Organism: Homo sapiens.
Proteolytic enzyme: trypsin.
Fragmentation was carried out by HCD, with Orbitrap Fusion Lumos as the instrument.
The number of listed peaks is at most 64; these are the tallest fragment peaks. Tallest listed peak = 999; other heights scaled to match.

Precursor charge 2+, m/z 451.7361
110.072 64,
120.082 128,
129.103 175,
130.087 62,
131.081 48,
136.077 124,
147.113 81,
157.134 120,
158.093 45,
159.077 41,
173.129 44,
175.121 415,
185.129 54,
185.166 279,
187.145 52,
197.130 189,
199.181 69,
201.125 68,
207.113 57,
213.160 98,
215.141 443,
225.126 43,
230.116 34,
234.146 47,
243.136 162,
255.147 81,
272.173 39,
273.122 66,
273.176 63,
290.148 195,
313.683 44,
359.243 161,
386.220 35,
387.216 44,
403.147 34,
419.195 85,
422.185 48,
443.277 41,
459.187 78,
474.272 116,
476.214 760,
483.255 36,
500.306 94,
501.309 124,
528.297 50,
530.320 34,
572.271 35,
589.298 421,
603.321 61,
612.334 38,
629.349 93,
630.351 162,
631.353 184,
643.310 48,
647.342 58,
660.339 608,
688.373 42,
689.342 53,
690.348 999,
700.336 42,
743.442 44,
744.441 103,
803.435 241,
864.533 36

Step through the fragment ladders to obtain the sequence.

The precursor at m/z 451.7361 with charge 2+ has a neutral mass of 901.458 Da.

y series (read from the C-terminus; start 19.018, water plus a proton):
y1 175.121: +156.103 = R
y2 290.148: +115.027 = D
y3 419.195: +129.047 = a mass that would fit E
y4 476.214: +57.019 = G
y5 589.298: +113.084 = L/I
y6 660.339: +71.041 = A
Step from the last y ion to MH+: 242.13 = possibly E + L/I, or K + N

The steps fix <gap 242.13>ALG<gap 129.047>DR, where a mass stands for residues that they leave open. Read L as L or I.

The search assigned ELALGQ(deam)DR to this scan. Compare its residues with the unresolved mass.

242.13 = EL (calculated 242.127)
129.047 = Q(deam) (calculated 129.043)
Total: 901.451 Da calculated, 901.458 Da from the precursor.

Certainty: confident, 99%
Assigned peaks: 175.121 is y1, 290.148 is y2, 419.195 is y3, 476.214 is y4, 589.298 is y5, 660.339 is y6, 387.216 is y7++, 243.136 is b2, 158.093 is y1-NH3, 273.122 is y2-NH3, 459.187 is y4-NH3, 572.271 is y5-NH3, 643.310 is y6-NH3, 225.126 is b2-H2O, 215.141 is a2, 157.134 is int(LA-CO), 185.129 is int(LA)